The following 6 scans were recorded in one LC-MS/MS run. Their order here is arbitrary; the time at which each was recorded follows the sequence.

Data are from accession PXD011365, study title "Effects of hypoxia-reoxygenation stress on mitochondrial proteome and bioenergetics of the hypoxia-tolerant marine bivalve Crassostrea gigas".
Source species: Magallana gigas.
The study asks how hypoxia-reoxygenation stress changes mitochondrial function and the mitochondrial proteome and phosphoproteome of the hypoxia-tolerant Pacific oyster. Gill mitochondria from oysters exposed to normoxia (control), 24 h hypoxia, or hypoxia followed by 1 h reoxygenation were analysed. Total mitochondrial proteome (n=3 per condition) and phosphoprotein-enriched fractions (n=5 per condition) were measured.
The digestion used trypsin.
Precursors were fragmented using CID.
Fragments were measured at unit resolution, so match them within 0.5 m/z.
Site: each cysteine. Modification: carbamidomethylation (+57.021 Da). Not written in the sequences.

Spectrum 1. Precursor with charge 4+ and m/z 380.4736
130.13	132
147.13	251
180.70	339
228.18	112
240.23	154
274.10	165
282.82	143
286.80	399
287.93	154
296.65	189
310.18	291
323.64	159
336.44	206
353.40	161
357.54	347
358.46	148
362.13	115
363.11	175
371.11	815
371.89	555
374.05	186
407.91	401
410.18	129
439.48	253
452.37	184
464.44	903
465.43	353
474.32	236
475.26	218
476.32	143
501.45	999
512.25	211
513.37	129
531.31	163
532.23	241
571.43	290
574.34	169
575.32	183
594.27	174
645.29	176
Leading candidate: QRPPILIEPDGKR 0.99
Fragment assignments: 180.70 [y(3)++] | 240.23 [b(4)++] | 286.80 [y(5)++] | 296.65 [b(5)++] | 353.40 [b(6)++] | 407.91 [y(7)++] | 464.44 [y(8)++] | 474.32 [b(8)++] | 571.43 [b(10)-H2O++] | 574.34 [b(5)-H2O] | 575.32 [b(5)-NH3]
Eluted at 42.9 min

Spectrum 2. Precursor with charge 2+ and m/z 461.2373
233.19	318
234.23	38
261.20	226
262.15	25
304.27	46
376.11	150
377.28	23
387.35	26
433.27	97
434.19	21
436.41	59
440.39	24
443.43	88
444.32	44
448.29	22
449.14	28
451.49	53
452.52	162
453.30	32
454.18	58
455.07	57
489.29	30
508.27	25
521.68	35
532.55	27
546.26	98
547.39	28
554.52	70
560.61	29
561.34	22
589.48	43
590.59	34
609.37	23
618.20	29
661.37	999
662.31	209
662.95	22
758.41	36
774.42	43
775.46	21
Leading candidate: FLDLEER 0.98
Fragment assignments: 233.19 [a(2)] | 261.20 [b(2)] | 304.27 [y(2)] | 376.11 [b(3)] | 377.28 [b(3) 13C] | 433.27 [y(3)] | 434.19 [y(3) 13C] | 452.52 [parent-H2O++] | 489.29 [b(4)] | 546.26 [y(4)] | 547.39 [y(4) 13C] | 661.37 [y(5)] | 662.31 [y(5) 13C] | 774.42 [y(6)] | 775.46 [y(6) 13C]
Eluted at 78.7 min

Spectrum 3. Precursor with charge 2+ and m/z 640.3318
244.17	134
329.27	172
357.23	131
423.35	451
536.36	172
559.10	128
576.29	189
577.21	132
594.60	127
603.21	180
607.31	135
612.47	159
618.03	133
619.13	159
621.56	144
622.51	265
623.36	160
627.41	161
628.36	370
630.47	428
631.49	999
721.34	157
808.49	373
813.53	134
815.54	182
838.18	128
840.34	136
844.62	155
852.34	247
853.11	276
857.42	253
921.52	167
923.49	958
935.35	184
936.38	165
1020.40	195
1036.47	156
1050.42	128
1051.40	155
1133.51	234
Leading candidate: GADIDSNALYIK 0.99
Fragment assignments: 244.17 [b(3)] | 329.27 [a(4)] | 357.23 [b(4)] | 423.35 [y(3)] | 536.36 [y(4)] | 559.10 [b(6)] | 576.29 [y(10)++] | 607.31 [y(5)] | 631.49 [parent-H2O++] | 721.34 [y(6)] | 808.49 [y(7)] | 840.34 [b(9)-NH3] | 857.42 [b(9)] | 923.49 [y(8)] | 1020.40 [b(10)] | 1036.47 [y(9)] | 1133.51 [b(11)]
Eluted at 75.9 min

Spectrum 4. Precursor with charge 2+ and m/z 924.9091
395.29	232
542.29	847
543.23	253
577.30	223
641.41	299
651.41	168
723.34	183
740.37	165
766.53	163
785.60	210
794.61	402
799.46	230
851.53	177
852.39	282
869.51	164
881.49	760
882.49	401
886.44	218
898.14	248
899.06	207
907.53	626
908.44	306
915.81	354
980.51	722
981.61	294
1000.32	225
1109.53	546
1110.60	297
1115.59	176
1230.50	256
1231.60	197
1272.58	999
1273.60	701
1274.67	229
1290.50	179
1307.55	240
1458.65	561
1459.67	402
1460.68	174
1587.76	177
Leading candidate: FNEGEYEVDDYEIVK 0.99
Fragment assignments: 577.30 [b(5)] | 651.41 [y(5)] | 723.34 [b(6)-NH3] | 740.37 [b(6)] | 766.53 [y(6)] | 794.61 [y(13)++] | 851.53 [y(14)++] | 852.39 [b(7)-NH3] | 881.49 [y(7)] | 882.49 [y(7) 13C] | 915.81 [parent-H2O++] | 980.51 [y(8)] | 981.61 [y(8) 13C] | 1109.53 [y(9)] | 1110.60 [y(9) 13C] | 1272.58 [y(10)] | 1273.60 [y(10) 13C] | 1458.65 [y(12)] | 1459.67 [y(12) 13C] | 1587.76 [y(13)]
Eluted at 99.2 min

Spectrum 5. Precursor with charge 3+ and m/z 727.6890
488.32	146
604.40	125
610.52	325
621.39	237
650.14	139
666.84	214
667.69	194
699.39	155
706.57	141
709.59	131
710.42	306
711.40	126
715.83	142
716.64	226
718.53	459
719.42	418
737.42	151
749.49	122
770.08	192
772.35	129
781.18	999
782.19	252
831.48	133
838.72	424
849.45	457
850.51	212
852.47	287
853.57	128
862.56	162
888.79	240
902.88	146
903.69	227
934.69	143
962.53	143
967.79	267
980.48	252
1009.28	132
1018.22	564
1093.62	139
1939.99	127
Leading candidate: HAVTNPEILDELDIDEETK 0.99
Fragment assignments: 488.32 [b(9)++ or y(4)-H2O] | 610.52 [b(11)++] | 621.39 [y(5)] | 666.84 [b(12)++] | 715.83 [b(13)-H2O++ or b(13)-NH3++] | 749.49 [b(7)] | 781.18 [b(14)++] | 831.48 [y(7)-H2O] | 838.72 [b(15)++] | 849.45 [y(7)] | 850.51 [y(7) 13C] | 862.56 [b(8)] | 902.88 [b(16)++] | 962.53 [y(8)] | 967.79 [b(17)++] | 1009.28 [b(18)-H2O++] | 1018.22 [b(18)++]
Eluted at 106.0 min

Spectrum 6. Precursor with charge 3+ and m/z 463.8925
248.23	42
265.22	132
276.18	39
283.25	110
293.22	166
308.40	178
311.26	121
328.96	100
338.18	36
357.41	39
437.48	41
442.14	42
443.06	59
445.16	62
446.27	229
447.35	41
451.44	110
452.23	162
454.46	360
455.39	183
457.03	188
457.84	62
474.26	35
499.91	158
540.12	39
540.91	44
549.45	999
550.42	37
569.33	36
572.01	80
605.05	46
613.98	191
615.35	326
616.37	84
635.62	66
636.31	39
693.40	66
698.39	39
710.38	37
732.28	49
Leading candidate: YEVNSVSHPETK 0.99
Fragment assignments: 248.23 [y(2)] | 265.22 [a(2)] | 293.22 [b(2)] | 474.26 [y(4)] | 499.91 [y(9)++] | 549.45 [y(10)++] | 613.98 [y(11)++] | 698.39 [y(6)]
Eluted at 28.7 min